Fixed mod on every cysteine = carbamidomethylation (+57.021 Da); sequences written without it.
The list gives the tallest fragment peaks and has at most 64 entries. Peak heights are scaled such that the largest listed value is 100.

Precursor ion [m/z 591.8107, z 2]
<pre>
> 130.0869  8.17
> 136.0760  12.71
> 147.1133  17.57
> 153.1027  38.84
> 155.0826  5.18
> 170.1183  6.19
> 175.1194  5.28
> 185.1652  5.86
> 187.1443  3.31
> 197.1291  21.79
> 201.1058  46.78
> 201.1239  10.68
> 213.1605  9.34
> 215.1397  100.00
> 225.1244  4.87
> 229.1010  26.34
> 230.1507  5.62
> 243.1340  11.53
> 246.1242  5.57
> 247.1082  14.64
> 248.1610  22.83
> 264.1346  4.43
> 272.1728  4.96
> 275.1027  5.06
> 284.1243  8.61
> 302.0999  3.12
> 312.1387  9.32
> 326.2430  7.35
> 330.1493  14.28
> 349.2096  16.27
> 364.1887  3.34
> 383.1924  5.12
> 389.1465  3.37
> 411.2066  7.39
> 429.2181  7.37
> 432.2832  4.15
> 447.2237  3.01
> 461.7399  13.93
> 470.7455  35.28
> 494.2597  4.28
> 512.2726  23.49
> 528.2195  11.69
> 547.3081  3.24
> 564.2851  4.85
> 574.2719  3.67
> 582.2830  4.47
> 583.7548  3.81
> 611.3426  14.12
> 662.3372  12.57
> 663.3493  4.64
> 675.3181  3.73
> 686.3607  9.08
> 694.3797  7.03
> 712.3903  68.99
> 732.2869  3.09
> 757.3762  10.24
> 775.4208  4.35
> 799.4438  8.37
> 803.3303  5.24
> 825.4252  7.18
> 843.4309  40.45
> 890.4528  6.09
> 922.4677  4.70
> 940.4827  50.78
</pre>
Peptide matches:
* EIPMTVYTTK (99%)
PTMs: none
Intensity explained: 68%
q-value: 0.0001
Precursor neutral mass: 1181.607 Da
Peak assignments: 130.0869 y1-NH3; 136.0760 imm(Y); 147.1133 y1; 201.1058 internal PM-CO; 201.1239 internal TV; 215.1397 a2; 225.1244 b2-H2O; 229.1010 internal PM; 230.1507 y2-H2O; 243.1340 b2; 248.1610 y2; 312.1387 internal PMT-H2O; 330.1493 internal PMT; 349.2096 y3; 364.1887 internal TVY; 429.2181 internal PMTV; 461.7399 y8-H2O++; 470.7455 y8++; 494.2597 y4-H2O; 512.2726 y4; 611.3426 y5; 694.3797 y6-H2O; 712.3903 y6; 825.4252 y7-H2O; 843.4309 y7; 922.4677 y8-H2O; 940.4827 y8

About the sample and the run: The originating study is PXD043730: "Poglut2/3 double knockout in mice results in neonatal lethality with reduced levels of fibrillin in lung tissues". The specimen is from Mus musculus. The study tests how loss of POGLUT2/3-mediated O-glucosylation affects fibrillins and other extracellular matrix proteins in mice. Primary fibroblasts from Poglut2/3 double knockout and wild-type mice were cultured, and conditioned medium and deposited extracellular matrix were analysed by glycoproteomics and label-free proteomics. The digesting enzyme was trypsin. Setup: Q Exactive, HCD.